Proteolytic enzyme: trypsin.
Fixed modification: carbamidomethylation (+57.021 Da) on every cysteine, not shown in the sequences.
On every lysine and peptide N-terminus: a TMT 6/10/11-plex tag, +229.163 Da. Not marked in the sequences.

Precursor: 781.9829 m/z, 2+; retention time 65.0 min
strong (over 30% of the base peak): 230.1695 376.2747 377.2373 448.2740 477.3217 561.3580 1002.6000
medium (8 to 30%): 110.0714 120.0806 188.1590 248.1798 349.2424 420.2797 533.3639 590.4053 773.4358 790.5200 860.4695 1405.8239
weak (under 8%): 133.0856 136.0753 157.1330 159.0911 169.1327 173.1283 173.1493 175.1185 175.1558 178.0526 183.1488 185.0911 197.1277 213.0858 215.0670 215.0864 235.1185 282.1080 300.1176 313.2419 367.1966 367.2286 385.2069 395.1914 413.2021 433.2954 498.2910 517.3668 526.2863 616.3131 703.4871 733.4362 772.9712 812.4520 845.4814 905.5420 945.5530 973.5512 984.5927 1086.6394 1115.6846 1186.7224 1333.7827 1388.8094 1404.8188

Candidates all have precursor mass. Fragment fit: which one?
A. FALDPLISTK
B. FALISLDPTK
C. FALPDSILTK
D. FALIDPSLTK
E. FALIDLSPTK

C fits best. For the b and y ions, the match counts are 11 for A, 9 for B, 16 for C, 11 for D and 9 for E.

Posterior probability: 0.99
Identified fragments: imm. F at 120.0806, internal PD-CO at 185.0911, internal PD at 213.0858, tag ion at 230.1695, internal PDS-H2O at 282.1080, internal PDS at 300.1176, a(1) at 349.2424, y(1) at 376.2747, b(1) at 377.2373, internal LPDS at 413.2021, a(2) at 420.2797, b(2) at 448.2740, y(2) at 477.3217, internal PDSIL at 526.2863, a(3) at 533.3639, b(3) at 561.3580, y(3) at 590.4053, y(4) at 703.4871, p-H2O(2+) at 772.9712, b(5) at 773.4358, y(5) at 790.5200, b(6) at 860.4695, y(6) at 905.5420, a(7) at 945.5530, b(7) at 973.5512, y(7)-H2O at 984.5927, y(7) at 1002.6000, b(8) at 1086.6394, y(8) at 1115.6846, y(9) at 1186.7224